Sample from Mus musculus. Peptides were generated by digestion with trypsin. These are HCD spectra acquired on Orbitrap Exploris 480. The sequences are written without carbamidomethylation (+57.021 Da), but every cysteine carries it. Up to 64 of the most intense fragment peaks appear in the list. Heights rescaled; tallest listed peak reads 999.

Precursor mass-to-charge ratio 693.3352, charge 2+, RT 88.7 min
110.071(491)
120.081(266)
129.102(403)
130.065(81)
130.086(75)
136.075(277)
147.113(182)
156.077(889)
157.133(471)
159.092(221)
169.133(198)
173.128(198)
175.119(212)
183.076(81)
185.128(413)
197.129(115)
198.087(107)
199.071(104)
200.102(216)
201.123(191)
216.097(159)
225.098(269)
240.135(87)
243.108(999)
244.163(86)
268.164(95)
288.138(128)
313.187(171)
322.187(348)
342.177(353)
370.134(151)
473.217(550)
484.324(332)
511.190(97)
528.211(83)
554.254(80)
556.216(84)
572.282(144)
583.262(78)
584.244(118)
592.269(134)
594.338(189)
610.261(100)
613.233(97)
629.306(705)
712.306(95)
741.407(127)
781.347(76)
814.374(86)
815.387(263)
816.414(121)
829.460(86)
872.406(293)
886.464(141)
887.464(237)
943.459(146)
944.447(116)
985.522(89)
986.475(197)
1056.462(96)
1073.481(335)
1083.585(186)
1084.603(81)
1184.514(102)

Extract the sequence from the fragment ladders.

The neutral mass of the precursor (m/z 693.3352, 2+) is 1384.656 Da.

y ions, from the C-terminus, starting at water plus a proton (19.018):
y1 156.077: +137.059 = H
y2 243.108: +87.031 = S
y3 342.177: +99.069 = V
y4 473.217: +131.040 = M
y5 572.282: +99.065 = V
y6 629.306: +57.024 = G
y7 815.387: +186.081 = W
y8 872.406: +57.019 = G
y10 1073.481: +201.075 = a mass that would fit N + S
From: last y ion; to: whole peptide (MH+); difference: 312.18 = a gap of unknown composition

Stepping through the b ions from the N-terminus, beginning from a proton (1.007):
b2 185.128: +184.121 = a mass that would fit A + L/I
b3 313.187: +128.059 = Q

These steps get as far as {184.121}Q{201.075}GWGVMVSH, leaving the gaps open.

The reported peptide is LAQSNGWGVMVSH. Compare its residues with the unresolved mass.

184.121 Da is LA, whose residues add up to 184.121.
201.075 Da is SN, whose residues add up to 201.075.
Calculated mass 1384.656 Da; observed 1384.656 Da.

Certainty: near certain, 99%
Explained peaks:
- 110.07: imm(H)
- 156.08: y1
- 157.13: a2
- 159.09: imm(W)
- 185.13: b2
- 198.09: int. QS-H2O
- 200.10: int. AQ
- 216.10: int. QS
- 225.10: y2-H2O
- 243.11: y2
- 288.14: int. GVM
- 313.19: b3
- 342.18: y3
- 473.22: y4
- 554.25: b6-NH3
- 572.28: y5
- 592.27: y11-H2O²⁺
- 629.31: y6
- 815.39: y7
- 872.41: y8
- 1056.46: y10-NH3
- 1073.48: y10
- 1184.51: y11-NH3